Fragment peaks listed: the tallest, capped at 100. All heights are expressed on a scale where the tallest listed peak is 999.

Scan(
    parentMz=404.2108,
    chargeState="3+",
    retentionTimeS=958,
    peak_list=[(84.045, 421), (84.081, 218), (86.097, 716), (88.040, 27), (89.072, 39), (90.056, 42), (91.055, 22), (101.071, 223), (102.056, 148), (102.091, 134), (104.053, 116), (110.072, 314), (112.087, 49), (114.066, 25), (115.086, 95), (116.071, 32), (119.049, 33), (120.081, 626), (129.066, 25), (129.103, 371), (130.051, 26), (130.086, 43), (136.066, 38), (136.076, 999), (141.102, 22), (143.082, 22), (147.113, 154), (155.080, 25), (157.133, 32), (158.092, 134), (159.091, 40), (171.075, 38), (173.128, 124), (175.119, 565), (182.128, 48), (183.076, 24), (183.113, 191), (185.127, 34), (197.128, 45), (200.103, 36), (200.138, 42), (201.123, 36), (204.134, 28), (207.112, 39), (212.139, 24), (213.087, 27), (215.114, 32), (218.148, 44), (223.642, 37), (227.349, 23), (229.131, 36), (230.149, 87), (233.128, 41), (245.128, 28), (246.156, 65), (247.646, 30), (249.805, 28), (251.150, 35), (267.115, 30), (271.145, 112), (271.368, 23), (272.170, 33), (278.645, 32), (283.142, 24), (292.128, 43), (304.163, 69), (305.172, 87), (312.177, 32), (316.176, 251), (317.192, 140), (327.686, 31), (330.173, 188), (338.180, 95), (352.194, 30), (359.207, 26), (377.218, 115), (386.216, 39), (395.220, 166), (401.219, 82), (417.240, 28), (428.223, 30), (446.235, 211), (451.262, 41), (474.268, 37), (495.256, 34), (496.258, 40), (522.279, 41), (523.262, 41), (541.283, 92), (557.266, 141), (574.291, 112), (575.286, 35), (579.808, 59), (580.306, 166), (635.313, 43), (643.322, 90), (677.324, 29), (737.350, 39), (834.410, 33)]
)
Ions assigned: immonium Y at 136.08, immonium F at 120.08, y1 at 175.12, immonium E-H2O at 84.05, immonium Q at 101.07, immonium K-NH3 at 84.08, y4 at 446.24, immonium E at 102.06, y5-NH3 at 557.27, y3 at 317.19, y1-NH3 at 158.09, b3 at 377.22, y5 at 574.29, b2 at 230.15, y2 at 246.16, immonium R-NH3 at 112.09, y6 at 737.35, b4 at 474.27, y2-NH3 at 229.13, y7 at 834.41, y5-H2O++ at 278.65, y4-H2O at 428.22, b3-H2O at 359.21, b2-H2O at 212.14
Top candidate: TKFPYQEAAR
Chance of being right: 0.99
Alternatives: none found
Monoisotopic mass: 1209.6142 Da | Intensity explained: 45% | Bond coverage: 8 of 9 | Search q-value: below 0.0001 | Protein match: Competence lipoprotein ComL (MXAN_1998, Q1DAU0) | Protein positions: 66-75 | Protein's organism: Myxococcus xanthus | Residues the ladder does not order: T1-K2

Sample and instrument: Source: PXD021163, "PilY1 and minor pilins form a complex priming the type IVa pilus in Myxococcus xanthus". The biological source of the sample is Myxococcus xanthus DK 1622. Conditions of this sample: strain: DK1622 derivative. The digest was prepared with trypsin. Data were collected on Q Exactive.